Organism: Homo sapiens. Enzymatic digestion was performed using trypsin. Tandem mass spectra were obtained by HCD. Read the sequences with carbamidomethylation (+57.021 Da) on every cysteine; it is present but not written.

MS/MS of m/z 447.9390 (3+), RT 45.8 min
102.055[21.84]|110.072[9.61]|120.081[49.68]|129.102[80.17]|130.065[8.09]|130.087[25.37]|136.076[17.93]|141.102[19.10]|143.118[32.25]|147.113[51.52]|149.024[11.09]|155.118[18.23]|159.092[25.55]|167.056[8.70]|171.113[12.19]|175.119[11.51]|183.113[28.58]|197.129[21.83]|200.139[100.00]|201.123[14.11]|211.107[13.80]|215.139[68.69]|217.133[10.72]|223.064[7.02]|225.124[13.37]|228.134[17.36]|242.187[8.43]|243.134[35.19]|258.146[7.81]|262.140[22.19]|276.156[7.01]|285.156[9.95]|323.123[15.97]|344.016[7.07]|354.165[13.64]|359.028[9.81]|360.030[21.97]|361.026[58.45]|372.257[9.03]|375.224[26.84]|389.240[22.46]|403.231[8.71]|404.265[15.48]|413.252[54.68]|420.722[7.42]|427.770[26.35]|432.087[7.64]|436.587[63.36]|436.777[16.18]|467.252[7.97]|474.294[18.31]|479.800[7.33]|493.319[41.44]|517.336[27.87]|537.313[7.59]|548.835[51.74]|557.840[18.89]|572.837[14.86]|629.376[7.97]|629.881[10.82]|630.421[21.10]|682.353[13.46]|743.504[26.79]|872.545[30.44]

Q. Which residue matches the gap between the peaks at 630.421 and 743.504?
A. Peak-to-peak difference 113.083; matches leucine or isoleucine (L/I), residue mass 113.084.

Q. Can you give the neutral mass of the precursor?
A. 1340.795 Da, from (m/z − 1.00728) × 3.

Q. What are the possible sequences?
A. NLEIELLKLEK
Probability correct: 99%
Not ruled out: none in contention

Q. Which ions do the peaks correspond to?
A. 200.139 a2, 129.102 y1-H2O, 548.835 y9-H2O++, 147.113 y1, 493.319 y8++, 872.545 y7, 517.336 y4, 743.504 y6, 427.770 y7-H2O++, 130.087 y1-NH3, 389.240 y3, 102.055 Imm-E, 630.421 y5, 557.840 y9++, 228.134 b2, 436.777 y7++, 211.107 b2-NH3, 372.257 y6++, 258.146 y2-H2O, 276.156 y2

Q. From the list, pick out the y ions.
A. y1, y2, y3, y4, y5, y6, y7, y8 and y9.

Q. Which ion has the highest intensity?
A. Peak at m/z 200.139, assigned a2: the first 2 residues (NL), charge 1+, minus CO.

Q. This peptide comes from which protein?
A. HAUS augmin-like complex subunit 2 (HAUS2, Q9NVX0), residues 64 to 74.